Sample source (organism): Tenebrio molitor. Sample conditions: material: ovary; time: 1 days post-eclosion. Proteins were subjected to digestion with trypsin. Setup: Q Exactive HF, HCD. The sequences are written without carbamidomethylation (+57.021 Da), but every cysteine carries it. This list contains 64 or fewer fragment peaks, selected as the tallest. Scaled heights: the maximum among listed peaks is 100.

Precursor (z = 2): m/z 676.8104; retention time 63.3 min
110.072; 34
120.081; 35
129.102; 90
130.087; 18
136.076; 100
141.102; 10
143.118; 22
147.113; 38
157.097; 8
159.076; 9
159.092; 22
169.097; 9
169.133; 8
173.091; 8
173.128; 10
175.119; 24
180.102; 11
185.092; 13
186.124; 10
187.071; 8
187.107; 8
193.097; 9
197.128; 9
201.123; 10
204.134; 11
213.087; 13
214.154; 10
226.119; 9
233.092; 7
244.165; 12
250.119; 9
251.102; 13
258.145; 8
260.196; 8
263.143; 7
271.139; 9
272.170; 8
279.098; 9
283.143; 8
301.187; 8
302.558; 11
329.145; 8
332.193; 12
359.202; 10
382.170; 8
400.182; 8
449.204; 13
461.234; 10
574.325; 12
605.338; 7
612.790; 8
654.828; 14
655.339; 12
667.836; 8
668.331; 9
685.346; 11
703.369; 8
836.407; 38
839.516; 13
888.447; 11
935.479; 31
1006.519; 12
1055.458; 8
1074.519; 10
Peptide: YDGEWQIEGAGK, near certain, 99%
Calculated monoisotopic mass: 1351.6044 Da
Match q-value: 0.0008
Order taken from the database: Y1-D2, G3-E4, W5-Q6, G9-A10
Fragment ions: immonium Y (136.076), y1-H2O (129.102), y1 (147.113), immonium W (159.092), y1-NH3 (130.087), a2 (251.102), y4 (332.193), y6 (574.325), y8 (888.447), y2 (204.134), y7-NH3 (685.346), y2-H2O (186.124), y5 (461.234), y10 (1074.519), b2 (279.098), y2-NH3 (187.107), y3-NH3 (258.145)